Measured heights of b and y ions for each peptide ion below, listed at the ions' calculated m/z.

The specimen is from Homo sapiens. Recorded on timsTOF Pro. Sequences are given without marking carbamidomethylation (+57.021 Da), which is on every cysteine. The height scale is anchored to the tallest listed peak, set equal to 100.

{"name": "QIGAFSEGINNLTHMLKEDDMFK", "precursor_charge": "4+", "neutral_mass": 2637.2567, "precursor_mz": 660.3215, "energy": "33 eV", "mass_to_charge": [294.181, 299.171, 370.208, 425.222, 513.252, 540.249, 578.772, 647.302, 697.826, 733.352, 784.318, 807.391, 868.411, 912.413, 924.953, 927.980, 953.464, 1017.985, 1061.501, 1170.554], "int": [11.4, 44.3, 100.0, 64.8, 56.8, 83.0, 81.8, 42.0, 51.1, 48.9, 29.5, 34.1, 29.5, 44.3, 97.7, 61.4, 27.3, 84.1, 33.0, 14.8], "ion": ["y2", "b3", "b4", "y3", "y8++", "y4", "y9++", "y10++", "y11++", "b7", "y6", "b15++", "y14++", "y7", "y15++", "b17++", "y16++", "y17++", "y18++", "y20++"]}

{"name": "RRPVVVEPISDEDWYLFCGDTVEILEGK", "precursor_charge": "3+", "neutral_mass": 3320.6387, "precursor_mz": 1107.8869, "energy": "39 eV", "mass_to_charge": [333.177, 523.827, 559.345, 624.857, 684.329, 746.891, 836.510, 921.463, 1051.539, 1060.552, 1382.158], "int": [52.4, 32.9, 100.0, 29.3, 41.5, 13.4, 29.3, 43.9, 72.0, 90.2, 91.5], "ion": ["y3", "b9++", "y5", "b11++", "y12++", "b13++", "b7", "b15++", "b17++", "y10", "b23++"]}

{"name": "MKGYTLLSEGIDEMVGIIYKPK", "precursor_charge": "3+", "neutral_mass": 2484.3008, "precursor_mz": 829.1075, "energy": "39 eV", "mass_to_charge": [244.166, 260.143, 317.164, 324.708, 372.261, 404.225, 409.760, 459.295, 480.228, 512.263, 524.815, 535.324, 540.773, 581.275, 589.336, 646.850, 648.408, 654.829, 694.359, 703.392, 719.350, 731.902, 761.492, 784.870, 807.443, 818.513, 834.405, 839.940, 862.915, 894.475, 896.482, 917.582, 919.457, 953.024, 975.999, 1003.548, 1023.518, 1048.622, 1080.539, 1085.079, 1113.590, 1177.637, 1177.665, 1193.623, 1292.692, 1437.693, 1462.797], "int": [77.0, 50.8, 30.2, 61.9, 42.1, 19.0, 53.2, 48.4, 48.4, 52.4, 67.5, 54.0, 42.8, 60.3, 33.3, 27.0, 100.0, 30.2, 68.3, 19.0, 68.3, 70.7, 46.8, 42.1, 42.1, 84.9, 42.8, 23.0, 39.7, 16.7, 23.0, 79.3, 38.1, 61.1, 53.2, 39.7, 62.7, 8.7, 45.2, 45.2, 24.6, 43.7, 37.3, 18.2, 27.8, 19.0, 24.6], "ion": ["y2", "b2", "b3", "y5++", "y3", "b7++", "y7++", "y8++", "b4", "b9++", "y9++", "y4", "b10++", "b5", "y10++", "y11++", "y5", "b12++", "b6", "y12++", "b13++", "y13++", "y6", "b14++", "b7", "y7", "b15++", "y15++", "b16++", "b8", "y16++", "y8", "b17++", "y17++", "b18++", "y18++", "b9", "y9", "b10", "y19++", "y20++", "y21++", "y10", "b11", "y11", "b13", "y13"]}

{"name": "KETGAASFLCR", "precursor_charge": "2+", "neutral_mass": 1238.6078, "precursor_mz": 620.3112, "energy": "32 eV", "mass_to_charge": [258.145, 335.150, 448.234, 558.288, 595.302, 682.334, 753.371, 881.430, 982.477], "int": [93.3, 48.3, 83.3, 35.0, 100.0, 18.3, 85.0, 38.3, 93.3], "ion": ["b2", "y2", "y3", "b6", "y4", "y5", "y6", "y8", "y9"]}